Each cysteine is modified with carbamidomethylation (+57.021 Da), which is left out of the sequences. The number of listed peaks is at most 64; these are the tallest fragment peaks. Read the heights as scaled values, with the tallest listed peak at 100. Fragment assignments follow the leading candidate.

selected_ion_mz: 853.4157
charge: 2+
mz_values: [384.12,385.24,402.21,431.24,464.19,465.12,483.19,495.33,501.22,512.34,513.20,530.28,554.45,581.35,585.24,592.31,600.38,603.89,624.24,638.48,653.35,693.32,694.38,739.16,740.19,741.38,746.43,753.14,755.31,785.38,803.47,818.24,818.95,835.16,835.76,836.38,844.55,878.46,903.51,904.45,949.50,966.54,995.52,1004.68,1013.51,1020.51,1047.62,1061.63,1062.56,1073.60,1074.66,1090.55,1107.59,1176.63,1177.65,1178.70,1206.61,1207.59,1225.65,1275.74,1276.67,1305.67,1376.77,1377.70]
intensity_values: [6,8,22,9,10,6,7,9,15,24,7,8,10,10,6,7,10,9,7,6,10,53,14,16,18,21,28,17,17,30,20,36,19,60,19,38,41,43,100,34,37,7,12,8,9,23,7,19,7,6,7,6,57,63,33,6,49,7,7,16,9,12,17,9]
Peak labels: 431.24 is b4; 464.19 is y4; 512.34 is b5-H2O; 530.28 is b5; 592.31 is y5; 638.48 is y12++; 693.32 is y6; 694.38 is y6 13C; 753.14 is y14++; 785.38 is b8-H2O; 803.47 is b8; 844.55 is precursor-H2O++; 903.51 is y8; 904.45 is y8 13C; 995.52 is b10-H2O; 1004.68 is y9; 1013.51 is b10; 1061.63 is y10; 1062.56 is y10 13C; 1176.63 is y11; 1177.65 is y11 13C; 1225.65 is b12-NH3; 1275.74 is y12; 1276.67 is y12 13C; 1376.77 is y13; 1377.70 is y13 13C
Shortlist: {"NSQTVS(+27.99)GTPITQTESK": "90%"}
PTMs: formylation on S6; Formula: C69H116N20O30; Calculated monoisotopic mass: 1704.8166 Da; Bond coverage: 10 of 15; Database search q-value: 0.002; Organism: Saccharomyces cerevisiae; Neutral mass: 1704.817 Da

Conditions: Organism of origin: Saccharomyces cerevisiae. The sample: material: Snf2-GFP affinity purification; extract: GFP nanobody pull-down, in-gel trypsin digest. Peptides were generated by digestion with trypsin. The instrument used was Orbitrap Fusion. Low-resolution MS/MS; allow 0.5 m/z on fragment masses.